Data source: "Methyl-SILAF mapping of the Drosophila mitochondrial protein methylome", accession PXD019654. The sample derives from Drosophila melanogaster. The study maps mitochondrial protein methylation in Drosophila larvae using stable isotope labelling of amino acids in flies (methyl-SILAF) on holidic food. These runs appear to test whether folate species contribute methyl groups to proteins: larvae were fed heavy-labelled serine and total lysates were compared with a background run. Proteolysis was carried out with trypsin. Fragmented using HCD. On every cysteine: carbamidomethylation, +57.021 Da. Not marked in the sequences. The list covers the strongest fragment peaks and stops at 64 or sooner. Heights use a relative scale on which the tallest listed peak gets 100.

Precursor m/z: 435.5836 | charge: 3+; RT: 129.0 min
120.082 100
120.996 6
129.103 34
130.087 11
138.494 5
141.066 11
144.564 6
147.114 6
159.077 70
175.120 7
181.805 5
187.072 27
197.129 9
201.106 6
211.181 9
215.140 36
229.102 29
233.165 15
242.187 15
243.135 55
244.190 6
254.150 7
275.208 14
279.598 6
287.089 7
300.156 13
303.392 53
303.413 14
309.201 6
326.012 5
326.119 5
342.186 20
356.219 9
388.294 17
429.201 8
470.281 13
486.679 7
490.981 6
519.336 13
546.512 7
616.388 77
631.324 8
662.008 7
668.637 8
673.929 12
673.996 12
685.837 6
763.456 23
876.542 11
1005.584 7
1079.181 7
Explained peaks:
120.082	imm F
129.103	y1-H2O
130.087	y1-NH3
147.114	y1
159.077	a2
187.072	b2
201.106	int. PM-CO
215.140	int. LE-CO
229.102	int. PM
242.187	int. LK
243.135	int. LE
275.208	y2
300.156	b3
342.186	int. PML
356.219	int. LEL
388.294	y3
429.201	b4
470.281	int. PMLK
519.336	y4
616.388	y5
763.456	y6
876.542	y7
1005.584	y8
Sequence: DALELFPMLKK, 99%
Mods: none | Theoretical neutral mass: 1303.7210 Da | Error: +6.1 ppm | Cleavages seen: 9 of 10 | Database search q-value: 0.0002 | Taxon: Drosophila melanogaster | Observed mass: 1303.729 Da | Residues the ladder does not order: D1-A2